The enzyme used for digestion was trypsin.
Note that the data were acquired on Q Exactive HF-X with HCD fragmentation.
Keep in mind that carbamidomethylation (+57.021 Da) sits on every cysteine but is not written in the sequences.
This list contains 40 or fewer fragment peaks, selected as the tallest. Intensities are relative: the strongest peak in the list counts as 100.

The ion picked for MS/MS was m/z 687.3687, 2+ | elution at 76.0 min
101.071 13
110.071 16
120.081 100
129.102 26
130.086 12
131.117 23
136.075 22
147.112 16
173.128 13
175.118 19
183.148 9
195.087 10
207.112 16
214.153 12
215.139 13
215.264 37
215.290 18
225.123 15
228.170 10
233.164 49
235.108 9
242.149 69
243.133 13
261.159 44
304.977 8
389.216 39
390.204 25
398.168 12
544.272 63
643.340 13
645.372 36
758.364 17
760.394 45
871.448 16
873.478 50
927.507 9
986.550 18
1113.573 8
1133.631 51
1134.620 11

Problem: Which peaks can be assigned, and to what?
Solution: [(120.08, "Imm-F"), (129.10, "y1-H2O"), (130.09, "y1-NH3"), (147.11, "y1"), (233.16, "a2"), (261.16, "b2"), (390.20, "b3"), (398.17, "int PGNE"), (544.27, "y5"), (643.34, "y6"), (758.36, "y7"), (871.45, "y8"), (927.51, "b8"), (1113.57, "y10")]

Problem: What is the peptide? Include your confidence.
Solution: FLELIDVPGNEK
Reliability: confident, 99%

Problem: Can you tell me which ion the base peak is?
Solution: The ion at m/z 120.081 is Imm-F, corresponding to the immonium ion of phenylalanine.

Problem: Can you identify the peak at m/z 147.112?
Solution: m/z 147.112, ion y1, the last residue (K), charge 1+.